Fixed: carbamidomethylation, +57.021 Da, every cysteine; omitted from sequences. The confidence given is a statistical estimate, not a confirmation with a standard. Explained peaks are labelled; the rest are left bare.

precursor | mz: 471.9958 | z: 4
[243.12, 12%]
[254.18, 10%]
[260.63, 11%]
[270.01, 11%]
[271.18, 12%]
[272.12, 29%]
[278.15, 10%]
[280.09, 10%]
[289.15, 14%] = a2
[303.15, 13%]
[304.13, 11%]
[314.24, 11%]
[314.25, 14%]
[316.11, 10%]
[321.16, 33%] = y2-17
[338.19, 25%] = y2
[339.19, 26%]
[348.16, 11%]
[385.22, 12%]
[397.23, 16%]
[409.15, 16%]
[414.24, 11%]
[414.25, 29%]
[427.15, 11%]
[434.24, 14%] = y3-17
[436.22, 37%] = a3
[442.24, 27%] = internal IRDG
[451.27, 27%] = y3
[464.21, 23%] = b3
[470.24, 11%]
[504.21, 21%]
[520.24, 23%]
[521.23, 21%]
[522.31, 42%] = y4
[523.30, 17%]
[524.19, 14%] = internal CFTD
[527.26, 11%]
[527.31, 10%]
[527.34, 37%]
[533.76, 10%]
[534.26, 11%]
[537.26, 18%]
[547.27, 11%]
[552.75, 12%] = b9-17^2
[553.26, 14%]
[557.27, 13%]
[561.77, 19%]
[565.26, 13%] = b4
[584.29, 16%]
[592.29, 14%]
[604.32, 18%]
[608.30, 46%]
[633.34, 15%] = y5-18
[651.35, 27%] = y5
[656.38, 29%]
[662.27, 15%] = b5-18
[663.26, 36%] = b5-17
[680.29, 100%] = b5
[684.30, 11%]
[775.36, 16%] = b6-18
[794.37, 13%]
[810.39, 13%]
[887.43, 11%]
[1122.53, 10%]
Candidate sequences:
1. RCFTDIRDGIEALYR (secure)
Mods: only the fixed ones
Elemental formula: C81H129N25O25S
Calculated monoisotopic mass: 1883.9312 Da
Cleavages seen: 7 of 14
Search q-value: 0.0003
Neutral mass: 1883.954 Da

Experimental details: Digestion: trypsin.